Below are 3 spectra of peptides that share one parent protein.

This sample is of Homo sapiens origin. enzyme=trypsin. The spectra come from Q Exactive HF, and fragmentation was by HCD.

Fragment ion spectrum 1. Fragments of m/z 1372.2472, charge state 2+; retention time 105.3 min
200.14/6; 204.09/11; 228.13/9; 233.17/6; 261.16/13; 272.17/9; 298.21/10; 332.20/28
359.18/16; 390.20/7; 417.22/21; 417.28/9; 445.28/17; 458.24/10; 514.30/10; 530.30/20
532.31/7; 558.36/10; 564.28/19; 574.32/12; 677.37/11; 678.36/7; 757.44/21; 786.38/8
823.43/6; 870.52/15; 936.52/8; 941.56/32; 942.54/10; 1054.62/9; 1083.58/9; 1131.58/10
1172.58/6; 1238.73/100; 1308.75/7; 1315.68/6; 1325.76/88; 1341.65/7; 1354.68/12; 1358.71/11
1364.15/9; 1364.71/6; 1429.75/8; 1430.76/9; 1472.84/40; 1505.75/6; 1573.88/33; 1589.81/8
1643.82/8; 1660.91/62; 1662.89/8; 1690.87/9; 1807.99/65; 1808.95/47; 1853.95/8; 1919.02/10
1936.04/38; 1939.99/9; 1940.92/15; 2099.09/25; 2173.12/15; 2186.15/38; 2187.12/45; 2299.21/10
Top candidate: FLALLSYQFSTFSPSLALNIIQNR
Probability: 0.99
Matched peaks: LN-28 internal = 200.14 | LN internal = 228.13 | a2 = 233.17 | b2 = 261.16 | LAL internal = 298.21 | b3 = 332.20 | y3 = 417.22 | a4 = 417.28 | b4 = 445.28 | y4 = 530.30 | b5 = 558.36 | y6 = 757.44 | y7 = 870.52 | b8 = 936.52 | y8 = 941.56 | y9 = 1054.62 | b9 = 1083.58 | y11 = 1238.73 | y12 = 1325.76 | y13 = 1472.84 | b13 = 1505.75 | y14 = 1573.88 | y15 = 1660.91 | y16 = 1807.99 | y17-17 = 1919.02 | y17 = 1936.04 | y18 = 2099.09 | y19 = 2186.15 | y20 = 2299.21

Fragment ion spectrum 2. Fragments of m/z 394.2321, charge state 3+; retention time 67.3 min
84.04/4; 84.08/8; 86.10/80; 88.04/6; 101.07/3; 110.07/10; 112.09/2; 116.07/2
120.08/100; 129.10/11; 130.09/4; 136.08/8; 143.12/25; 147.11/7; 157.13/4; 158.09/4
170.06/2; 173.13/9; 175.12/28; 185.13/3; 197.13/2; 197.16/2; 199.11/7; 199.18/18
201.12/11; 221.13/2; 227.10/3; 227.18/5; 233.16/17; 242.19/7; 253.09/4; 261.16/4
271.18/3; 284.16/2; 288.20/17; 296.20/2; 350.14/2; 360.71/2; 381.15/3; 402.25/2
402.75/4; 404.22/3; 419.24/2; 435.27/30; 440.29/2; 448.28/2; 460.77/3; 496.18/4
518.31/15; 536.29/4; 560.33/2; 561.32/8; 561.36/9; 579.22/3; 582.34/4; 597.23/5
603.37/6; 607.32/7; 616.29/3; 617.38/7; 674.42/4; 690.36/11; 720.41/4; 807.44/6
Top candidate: FILSLASC[Propionamide]KK
Probability: 0.99
Matched peaks: immonium K-17 = 84.08 | immonium L/I = 86.10 | immonium F = 120.08 | y1-18 = 129.10 | y1-17 = 130.09 | y1 = 147.11 | LA-28 internal = 157.13 | LS-28 internal = 173.13 | LA internal = 185.13 | IL-28 internal = 199.18 | LS internal = 201.12 | IL internal = 227.18 | a2 = 233.16 | b2 = 261.16 | y6^2 = 360.71 | y7^2 = 404.22 | y8^2 = 460.77 | y4 = 536.29 | y5 = 607.32 | y6 = 720.41 | y7 = 807.44

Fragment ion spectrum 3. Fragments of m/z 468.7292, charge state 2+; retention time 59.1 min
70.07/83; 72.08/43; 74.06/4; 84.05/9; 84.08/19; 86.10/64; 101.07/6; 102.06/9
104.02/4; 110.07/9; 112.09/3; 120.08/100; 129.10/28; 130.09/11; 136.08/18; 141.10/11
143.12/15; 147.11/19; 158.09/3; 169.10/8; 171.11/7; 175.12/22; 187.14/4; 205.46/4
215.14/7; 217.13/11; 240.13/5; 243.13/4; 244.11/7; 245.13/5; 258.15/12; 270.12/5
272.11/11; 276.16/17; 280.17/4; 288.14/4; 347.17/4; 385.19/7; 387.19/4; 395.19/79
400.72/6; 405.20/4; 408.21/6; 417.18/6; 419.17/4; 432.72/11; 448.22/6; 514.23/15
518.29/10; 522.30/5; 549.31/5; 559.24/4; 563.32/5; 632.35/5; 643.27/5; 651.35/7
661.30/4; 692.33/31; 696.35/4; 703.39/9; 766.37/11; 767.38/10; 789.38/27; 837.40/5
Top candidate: FPC[Propionamide]LEEK
Probability: 0.99
Matched peaks: immonium P = 70.07 | immonium E-18 = 84.05 | immonium K-17 = 84.08 | immonium L/I = 86.10 | immonium E = 102.06 | immonium F = 120.08 | y1-18 = 129.10 | y1-17 = 130.09 | y1 = 147.11 | LE-28 internal = 215.14 | a2 = 217.13 | LE internal = 243.13 | PC[Propionamide]-28 internal = 244.11 | b2 = 245.13 | y2-18 = 258.15 | PC[Propionamide] internal = 272.11 | y2 = 276.16 | C[Propionamide]L internal = 288.14 | PC[Propionamide]L internal = 385.19 | y3-18 = 387.19 | y6^2 = 395.19 | y3 = 405.20 | C[Propionamide]LE internal = 417.18 | b3 = 419.17 | PC[Propionamide]LE internal = 514.23 | y4 = 518.29 | PC[Propionamide]LEE internal = 643.27 | b5 = 661.30 | y5 = 692.33 | y6 = 789.38

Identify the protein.
RNA cytidine acetyltransferase (NAT10, Q9H0A0).

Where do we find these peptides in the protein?
FILSLASCKK (187-196), FPCLEEK (656-662), FLALLSYQFSTFSPSLALNIIQNR (775-798).

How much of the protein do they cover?
41 out of 1025 residues (4%).